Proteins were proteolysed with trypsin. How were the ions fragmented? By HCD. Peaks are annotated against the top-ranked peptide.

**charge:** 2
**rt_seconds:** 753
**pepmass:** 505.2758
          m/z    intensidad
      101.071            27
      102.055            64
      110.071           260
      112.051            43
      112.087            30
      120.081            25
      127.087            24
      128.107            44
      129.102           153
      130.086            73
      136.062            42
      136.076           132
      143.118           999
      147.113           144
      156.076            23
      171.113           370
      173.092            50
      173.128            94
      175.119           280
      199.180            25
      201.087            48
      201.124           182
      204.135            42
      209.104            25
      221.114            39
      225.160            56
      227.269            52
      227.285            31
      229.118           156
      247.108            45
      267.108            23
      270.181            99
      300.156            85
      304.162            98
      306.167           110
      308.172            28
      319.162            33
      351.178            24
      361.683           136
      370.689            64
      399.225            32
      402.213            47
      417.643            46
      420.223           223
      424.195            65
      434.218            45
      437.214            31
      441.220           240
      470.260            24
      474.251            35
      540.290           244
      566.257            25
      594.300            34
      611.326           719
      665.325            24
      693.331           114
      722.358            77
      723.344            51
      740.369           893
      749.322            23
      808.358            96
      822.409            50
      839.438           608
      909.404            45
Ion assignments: E immonium 102.055; H immonium 110.071; R-NH3 immonium 112.087; a2 143.118; b2 171.113; int EA-CO 173.092; y1 175.119; int EA 201.087; int VE-CO 201.124; int VE 229.118; int HE 267.108; b3 270.181; int VEA 300.156; y2 304.162; y5^2 306.167; int AVH 308.172; y6-H2O^2 361.683; y6^2 370.689; b4 399.225; y7^2 420.223; y3-NH3 424.195; int EAVH 437.214; y3 441.220; b5 470.260; y4 540.290; y5-NH3 594.300; y5 611.326; y6-H2O 722.358; y6-NH3 723.344; y6 740.369; y7-NH3 822.409; y7 839.438
Peptide matches:
#1 GIVEAVHER	almost certain, 99%
Modifications: none | Explained intensity: 79% | Bonds covered: 7 of 8 | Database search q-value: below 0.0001 | Residues the ladder does not order: G1-I2